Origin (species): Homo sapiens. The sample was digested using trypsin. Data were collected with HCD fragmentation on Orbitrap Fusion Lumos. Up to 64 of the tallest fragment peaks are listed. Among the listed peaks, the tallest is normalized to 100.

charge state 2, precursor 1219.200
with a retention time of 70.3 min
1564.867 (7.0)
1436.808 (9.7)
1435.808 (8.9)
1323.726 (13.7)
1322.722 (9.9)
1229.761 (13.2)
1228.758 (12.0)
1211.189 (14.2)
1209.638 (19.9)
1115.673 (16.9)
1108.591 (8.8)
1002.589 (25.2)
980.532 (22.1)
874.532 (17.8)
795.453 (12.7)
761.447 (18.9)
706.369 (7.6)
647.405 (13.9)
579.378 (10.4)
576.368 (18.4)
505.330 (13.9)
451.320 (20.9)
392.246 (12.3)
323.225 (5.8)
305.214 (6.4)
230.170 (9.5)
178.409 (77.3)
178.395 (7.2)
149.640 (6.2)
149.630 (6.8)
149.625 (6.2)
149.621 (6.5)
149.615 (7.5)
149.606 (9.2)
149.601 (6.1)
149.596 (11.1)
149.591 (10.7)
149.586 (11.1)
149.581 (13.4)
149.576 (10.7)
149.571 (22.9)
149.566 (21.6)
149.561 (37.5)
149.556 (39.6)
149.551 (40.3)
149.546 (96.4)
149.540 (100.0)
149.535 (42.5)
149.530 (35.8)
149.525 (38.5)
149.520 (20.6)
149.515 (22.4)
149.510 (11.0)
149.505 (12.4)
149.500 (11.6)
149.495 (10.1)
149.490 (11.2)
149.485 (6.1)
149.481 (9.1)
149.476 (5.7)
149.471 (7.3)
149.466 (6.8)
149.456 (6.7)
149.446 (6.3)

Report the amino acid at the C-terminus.
That is lysine (K).

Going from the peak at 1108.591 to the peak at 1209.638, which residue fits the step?
The distance between the peaks is 101.047, which fits the residue mass of threonine (T), 101.048.

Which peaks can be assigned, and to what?
451.320 (y1 +K(tmtpro)); 579.378 (y2 +Q); 795.453 (y4 +SE); 980.532 (y6 +GQ); 1108.591 (y7 +Q); 1209.638 (y8 +T); 1322.722 (y9 +L); 1435.808 (y10 +L); 392.246 (b1 +(tmtpro)-S); 505.330 (b2 +L); 576.368 (b3 +A); 647.405 (b4 +A); 761.447 (b5 +N); 874.532 (b6 +L); 1002.589 (b7 +Q); 1115.673 (b8 +L); 1228.758 (b9 +L); 305.214 (intact tag); 1229.761 (b9+i); 1323.726 (y9+i); 1436.808 (y10+i)

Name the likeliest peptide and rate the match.
(tmtpro)-SLAANLQLLTQGQSEQK(tmtpro) (secure)

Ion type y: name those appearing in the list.
y1, y2, y4, y6, y7, y8, y9 and y10.

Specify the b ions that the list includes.
b1, b2, b3, b4, b5, b6, b7, b8 and b9.